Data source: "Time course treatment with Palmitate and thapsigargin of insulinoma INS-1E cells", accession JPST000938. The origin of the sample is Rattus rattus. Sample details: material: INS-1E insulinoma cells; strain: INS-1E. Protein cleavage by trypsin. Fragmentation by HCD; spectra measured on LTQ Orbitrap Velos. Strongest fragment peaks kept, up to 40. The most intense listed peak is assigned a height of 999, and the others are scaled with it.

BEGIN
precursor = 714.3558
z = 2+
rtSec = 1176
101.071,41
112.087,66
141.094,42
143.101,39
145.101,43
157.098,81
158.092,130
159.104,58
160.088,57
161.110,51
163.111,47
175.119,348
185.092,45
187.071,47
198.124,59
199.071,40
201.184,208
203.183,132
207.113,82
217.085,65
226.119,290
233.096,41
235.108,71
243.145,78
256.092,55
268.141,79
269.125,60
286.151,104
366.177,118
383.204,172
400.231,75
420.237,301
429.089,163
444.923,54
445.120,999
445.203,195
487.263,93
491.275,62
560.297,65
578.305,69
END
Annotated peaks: y1 +R 175.119 | y3 +PQ 400.231 | y4 +S 487.263 | b1 +(itraq8)-D 420.237 | b2 +A 491.275 | b3 +S 578.305 | y1-NH3 158.092 | y2-NH3 286.151 | y3-NH3 383.204 | b3-H2O 560.297 | Imm-Q 101.071 | Imm-R-NH3 112.087
Sequence: (itraq8)-DASFSESPQR - firm
Modifications: an iTRAQ 8-plex tag on the N-terminus; Matched intensity: 32%; Backbone bonds with an ion: 6 of 9; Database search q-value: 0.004; From protein: Utrophin (Utrn, G3V7L1); Measured neutral mass: 1426.697 Da; Residues whose order the peaks leave open: F4-E6, P8-Q9